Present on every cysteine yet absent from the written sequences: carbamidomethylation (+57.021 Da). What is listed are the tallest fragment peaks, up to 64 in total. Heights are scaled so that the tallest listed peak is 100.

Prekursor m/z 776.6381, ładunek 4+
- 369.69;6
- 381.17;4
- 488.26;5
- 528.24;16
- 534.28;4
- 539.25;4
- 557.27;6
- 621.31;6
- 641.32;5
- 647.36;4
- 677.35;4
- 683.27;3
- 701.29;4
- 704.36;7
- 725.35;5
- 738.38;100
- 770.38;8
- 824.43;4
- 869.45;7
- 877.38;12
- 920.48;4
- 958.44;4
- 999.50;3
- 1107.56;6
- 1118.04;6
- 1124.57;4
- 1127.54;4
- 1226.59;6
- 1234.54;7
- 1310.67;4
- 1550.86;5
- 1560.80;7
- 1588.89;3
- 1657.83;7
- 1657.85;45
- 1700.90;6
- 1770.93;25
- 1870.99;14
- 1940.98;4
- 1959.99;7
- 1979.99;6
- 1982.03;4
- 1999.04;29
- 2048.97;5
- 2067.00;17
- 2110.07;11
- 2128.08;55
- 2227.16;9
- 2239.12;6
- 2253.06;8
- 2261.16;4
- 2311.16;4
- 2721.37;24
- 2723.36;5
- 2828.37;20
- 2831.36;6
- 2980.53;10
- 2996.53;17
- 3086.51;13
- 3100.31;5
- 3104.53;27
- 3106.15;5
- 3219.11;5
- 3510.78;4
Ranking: {"FKP(+15.99)DCVNVEEVLPHWLSWLPLHEDK": "possible, 60%"}
Measured neutral mass: 3102.523 Da
Ion assignments:
ion	m/z
y6++	369.69
y4	528.24
internal LPHW	534.28
y5	641.32
internal P(+15.99)DCVNV	701.29
y6	738.38
b7	877.38
b8-H2O	958.44
b18-H2O++	1118.04
y9	1124.57
b10	1234.54
y12	1560.80
y13	1657.85
y14	1770.93
b16	1979.99
y16-NH3	1982.03
y16	1999.04
b17-H2O	2048.97
b17	2067.00
y17-H2O	2110.07
y17	2128.08
y18	2227.16
b18	2253.06
y23	2828.37

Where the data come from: Sample species: Mus musculus. Recorded for this sample: treatment: proximity-dependent biotinylation of Lima1 interactors; extract: anti-biotin antibody enrichment of biotinylated peptides. Enzyme used for proteolysis: trypsin. These spectra were measured on timsTOF Pro. Charge deconvolution was applied to those fragments whose charge was readable.